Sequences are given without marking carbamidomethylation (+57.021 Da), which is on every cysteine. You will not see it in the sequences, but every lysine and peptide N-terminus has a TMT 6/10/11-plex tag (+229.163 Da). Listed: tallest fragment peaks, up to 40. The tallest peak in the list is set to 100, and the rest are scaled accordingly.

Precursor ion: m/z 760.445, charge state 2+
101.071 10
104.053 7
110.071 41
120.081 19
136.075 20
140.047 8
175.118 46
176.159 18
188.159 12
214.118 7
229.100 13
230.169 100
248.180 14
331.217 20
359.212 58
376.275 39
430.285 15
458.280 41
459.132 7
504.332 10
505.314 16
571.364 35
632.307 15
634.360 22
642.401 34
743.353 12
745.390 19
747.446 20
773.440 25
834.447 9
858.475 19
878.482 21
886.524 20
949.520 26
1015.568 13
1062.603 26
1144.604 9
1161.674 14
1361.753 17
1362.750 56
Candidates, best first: {"EVLAMIQ[+0.9840]EK": 0.99}
Calculated mass: 1518.8733 Da; Bonds covered: 8 of 8; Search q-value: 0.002; From protein: Spectrin beta chain (NEMVEDRAFT_v1g165235, A7S1C0); Location: 1796-1804; Organism: Nematostella vectensis; Observed mass: 1518.875 Da
Peak identities:
101.071 10 ?
104.053 7 imm. M
110.071 41 ?
120.081 19 ?
136.075 20 ?
140.047 8 ?
175.118 46 ?
176.159 18 ?
188.159 12 ?
214.118 7 ?
229.100 13 ?
230.169 100 whole tag
248.180 14 ?
331.217 20 a1
359.212 58 b1
376.275 39 y1
430.285 15 a2
458.280 41 b2
459.132 7 ?
504.332 10 ?
505.314 16 y2
571.364 35 b3
632.307 15 ?
634.360 22 y3
642.401 34 b4
743.353 12 ?
745.390 19 ?
747.446 20 y4
773.440 25 b5
834.447 9 ?
858.475 19 ?
878.482 21 y5
886.524 20 b6
949.520 26 y6
1015.568 13 b7
1062.603 26 y7
1144.604 9 b8
1161.674 14 y8
1361.753 17 ?
1362.750 56 ?

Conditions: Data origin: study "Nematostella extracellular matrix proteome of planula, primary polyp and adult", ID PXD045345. The origin of the sample is Nematostella vectensis. The sample: material: decellularized mesoglea (extracellular matrix). Digestion: trypsin. For these measurements the instrument was Q Exactive.